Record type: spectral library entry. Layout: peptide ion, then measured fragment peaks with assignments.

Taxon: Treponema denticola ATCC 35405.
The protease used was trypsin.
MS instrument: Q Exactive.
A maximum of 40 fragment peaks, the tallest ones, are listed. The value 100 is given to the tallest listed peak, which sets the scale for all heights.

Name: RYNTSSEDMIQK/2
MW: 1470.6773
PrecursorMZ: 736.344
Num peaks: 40
129.104 32 y1-H2O
130.088 16 y1-NH3
136.078 3 immonium Y
147.115 18 y1
199.110 3
217.135 4 internal MI-CO
239.151 10
240.134 11
242.153 3 internal IQ
243.112 3
245.131 4 internal MI
246.128 4
257.161 20 y2-H2O
258.144 38 y2-NH3
260.107 4
275.173 10 y2
332.112 3 internal SED
388.259 3 y3
390.144 4
391.233 8
392.237 14
519.298 4 y4
622.296 6 b5
637.374 4
672.364 20
708.451 12
709.325 5 b6
719.344 4
838.367 7 b7
881.411 4
936.372 12 b8-NH3
953.395 100 b8
1056.441 5 a9
1067.415 4 b9-NH3
1084.437 41 b9
1152.495 3
1169.525 31 a10
1197.524 14 b10
1297.581 6 y11-H2O
1325.579 5 b11
Posterior probability: 0.99